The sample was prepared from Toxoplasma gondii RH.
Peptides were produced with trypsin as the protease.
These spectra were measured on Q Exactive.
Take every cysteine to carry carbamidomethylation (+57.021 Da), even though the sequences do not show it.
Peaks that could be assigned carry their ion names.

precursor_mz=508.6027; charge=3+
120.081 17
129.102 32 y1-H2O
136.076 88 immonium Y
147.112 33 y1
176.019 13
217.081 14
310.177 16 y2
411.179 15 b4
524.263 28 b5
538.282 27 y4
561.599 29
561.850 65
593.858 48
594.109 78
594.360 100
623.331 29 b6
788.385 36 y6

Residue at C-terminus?
Lysine, symbol K.

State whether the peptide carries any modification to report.
No modification to report.

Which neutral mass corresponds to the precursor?
Neutral mass = 3 × (m/z − 1.00728) = 1522.786 Da.

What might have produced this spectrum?
1. MAHALVLSYDLYK: 99%

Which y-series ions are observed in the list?
y1, y2, y4 and y6.